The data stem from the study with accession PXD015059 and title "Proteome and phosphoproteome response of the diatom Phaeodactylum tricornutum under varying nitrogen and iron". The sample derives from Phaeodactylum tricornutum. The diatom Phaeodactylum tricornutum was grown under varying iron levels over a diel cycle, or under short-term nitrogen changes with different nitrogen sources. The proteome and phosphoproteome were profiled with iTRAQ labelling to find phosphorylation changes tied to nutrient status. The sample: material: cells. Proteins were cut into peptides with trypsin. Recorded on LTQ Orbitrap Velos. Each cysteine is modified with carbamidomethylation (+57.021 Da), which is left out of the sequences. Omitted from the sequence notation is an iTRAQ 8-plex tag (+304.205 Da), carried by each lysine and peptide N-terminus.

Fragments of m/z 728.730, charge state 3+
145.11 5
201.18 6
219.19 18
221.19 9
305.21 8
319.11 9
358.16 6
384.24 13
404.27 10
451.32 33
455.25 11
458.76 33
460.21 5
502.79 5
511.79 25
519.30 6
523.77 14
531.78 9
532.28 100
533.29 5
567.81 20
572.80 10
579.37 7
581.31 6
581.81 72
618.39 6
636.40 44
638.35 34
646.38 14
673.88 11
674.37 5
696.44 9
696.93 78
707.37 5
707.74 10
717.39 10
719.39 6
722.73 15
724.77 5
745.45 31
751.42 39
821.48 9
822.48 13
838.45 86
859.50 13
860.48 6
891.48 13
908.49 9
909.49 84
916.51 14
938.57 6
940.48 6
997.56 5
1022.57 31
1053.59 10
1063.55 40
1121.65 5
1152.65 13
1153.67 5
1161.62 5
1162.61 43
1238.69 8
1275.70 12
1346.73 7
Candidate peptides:
* NNIVNGM[+15.9949]VLASDGQK 0.99
PTMs: oxidation on M7; Molecular formula: C78[13C]14H158N26[15N]2O30S; Matched intensity: 50%; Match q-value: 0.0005; Source protein: isoleucine--tRNA ligase (PTTT1_LOCUS22731, A0A8J9X4S7); Position in protein: 562-576; Organism: Phaeodactylum tricornutum; Observed mass: 2183.168 Da; Residues the ladder does not order: N1-N2
Matched peaks:
451.32 y1
579.37 y2
636.40 y3
751.42 y4
838.45 y5
909.49 y6
455.25 y6^2
1022.57 y7
511.79 y7^2
1121.65 y8
533.29 b2
646.38 b3
745.45 b4
859.50 b5
916.51 b6
1063.55 b7
1162.61 b8
1275.70 b9
1346.73 b10
891.48 y6-18
502.79 y7-18^2
618.39 a3
722.73 parent-18^3
319.11 internal NGM[+15.9949]
305.21 cleaved tag